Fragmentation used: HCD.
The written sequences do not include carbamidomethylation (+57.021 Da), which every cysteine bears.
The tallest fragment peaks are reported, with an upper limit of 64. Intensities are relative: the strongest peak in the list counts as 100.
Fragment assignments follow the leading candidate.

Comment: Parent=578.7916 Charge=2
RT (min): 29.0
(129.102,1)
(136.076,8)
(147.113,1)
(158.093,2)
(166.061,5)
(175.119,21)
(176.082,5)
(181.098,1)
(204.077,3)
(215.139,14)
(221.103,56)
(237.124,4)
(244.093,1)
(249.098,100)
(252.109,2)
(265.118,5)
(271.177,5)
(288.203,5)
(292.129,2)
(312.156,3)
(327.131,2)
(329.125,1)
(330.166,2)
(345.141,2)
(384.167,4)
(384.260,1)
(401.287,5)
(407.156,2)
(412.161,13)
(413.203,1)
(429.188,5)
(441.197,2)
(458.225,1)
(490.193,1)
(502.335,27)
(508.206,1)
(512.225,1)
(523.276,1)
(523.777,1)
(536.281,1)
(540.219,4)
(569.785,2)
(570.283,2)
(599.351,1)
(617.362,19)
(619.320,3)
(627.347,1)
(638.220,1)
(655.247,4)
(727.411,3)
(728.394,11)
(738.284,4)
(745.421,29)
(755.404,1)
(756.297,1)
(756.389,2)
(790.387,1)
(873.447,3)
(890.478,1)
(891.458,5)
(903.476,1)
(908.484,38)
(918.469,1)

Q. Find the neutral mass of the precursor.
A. A neutral mass of 1155.569 Da follows from (m/z − 1.00728) × 2.

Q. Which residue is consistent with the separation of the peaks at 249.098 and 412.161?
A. The gap is 163.063, which matches tyrosine (Y), residue mass 163.063.

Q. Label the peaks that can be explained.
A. Y immonium at 136.08, y1-NH3 at 158.09, y1 at 175.12, int(TL) at 215.14, a2 at 221.10, int(QD) at 244.09, b2 at 249.10, y2-NH3 at 271.18, y2 at 288.20, int(YQ) at 292.13, int(DTL-H2O) at 312.16, int(QDT-H2O) at 327.13, int(DTL) at 330.17, int(QDT) at 345.14, a3 at 384.17, y3-NH3 at 384.26, y3 at 401.29, int(YQD) at 407.16, b3 at 412.16, int(HYQ) at 429.19, int(QDTL) at 458.23, y4 at 502.34, int(YQDT) at 508.21, a4 at 512.23, y8²⁺ at 523.28, y8²⁺ 13C at 523.78, b4 at 540.22, p-H2O²⁺ at 569.79, p-NH3²⁺ at 570.28, y5-H2O at 599.35, y5 at 617.36, b5-NH3 at 638.22, b5 at 655.25, y6-H2O at 727.41, y6-NH3 at 728.39, b6-H2O at 738.28, y6 at 745.42, b6 at 756.30, y7-H2O at 890.48, y7-NH3 at 891.46, y7 at 908.48

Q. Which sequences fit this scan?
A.
  [-17.0265]-QHYQDTLIR, confident

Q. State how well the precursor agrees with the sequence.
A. The expected m/z is 578.7909, making the error +1.2 ppm.

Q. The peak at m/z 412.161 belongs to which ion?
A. At m/z 412.161: b3, corresponding to the first 3 residues (QHY), charge 1+.

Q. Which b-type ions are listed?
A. b2, b3, b4, b5 and b6.

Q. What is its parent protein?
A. Ras GTPase-activating-like protein IQGAP1 (IQGAP1, P46940), residues 577 to 585.